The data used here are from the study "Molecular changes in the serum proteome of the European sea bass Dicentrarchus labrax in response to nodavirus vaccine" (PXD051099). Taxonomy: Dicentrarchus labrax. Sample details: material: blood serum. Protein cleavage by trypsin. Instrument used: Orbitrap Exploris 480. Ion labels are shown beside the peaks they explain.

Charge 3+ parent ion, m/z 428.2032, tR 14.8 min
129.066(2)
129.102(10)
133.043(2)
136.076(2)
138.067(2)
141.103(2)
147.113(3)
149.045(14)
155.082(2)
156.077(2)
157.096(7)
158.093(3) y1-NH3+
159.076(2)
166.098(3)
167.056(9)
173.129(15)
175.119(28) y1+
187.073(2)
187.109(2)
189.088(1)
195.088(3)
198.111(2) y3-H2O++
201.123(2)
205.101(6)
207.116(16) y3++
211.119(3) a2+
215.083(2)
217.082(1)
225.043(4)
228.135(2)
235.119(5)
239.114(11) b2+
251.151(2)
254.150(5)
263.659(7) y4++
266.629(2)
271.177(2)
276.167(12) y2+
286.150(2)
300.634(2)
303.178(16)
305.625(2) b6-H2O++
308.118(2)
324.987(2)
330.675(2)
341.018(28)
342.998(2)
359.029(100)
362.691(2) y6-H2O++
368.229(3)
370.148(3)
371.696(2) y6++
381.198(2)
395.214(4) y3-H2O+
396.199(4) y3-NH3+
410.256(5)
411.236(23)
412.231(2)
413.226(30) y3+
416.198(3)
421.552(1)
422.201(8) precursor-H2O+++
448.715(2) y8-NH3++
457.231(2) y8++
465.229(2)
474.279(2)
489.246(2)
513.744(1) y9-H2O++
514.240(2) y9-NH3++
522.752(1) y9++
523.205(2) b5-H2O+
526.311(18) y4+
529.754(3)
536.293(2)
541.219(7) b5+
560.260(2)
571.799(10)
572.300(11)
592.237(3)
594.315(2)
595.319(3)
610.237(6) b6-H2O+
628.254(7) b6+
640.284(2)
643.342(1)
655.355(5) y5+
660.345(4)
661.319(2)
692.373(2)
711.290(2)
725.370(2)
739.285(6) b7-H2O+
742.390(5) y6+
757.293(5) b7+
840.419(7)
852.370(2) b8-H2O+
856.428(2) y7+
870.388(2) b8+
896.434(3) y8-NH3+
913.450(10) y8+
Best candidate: HTMGNSEIHTR (firm, 99%)
Calculated monoisotopic mass: 1281.5884 Da
Mass error: -0.5 ppm
Intensity explained: 37%
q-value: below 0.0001
Protein: trypsin (cfi, A0A8C4H1E1)
Protein's organism: Dicentrarchus labrax
Observed mass: 1281.588 Da
Residues whose order the peaks leave open: H1-T2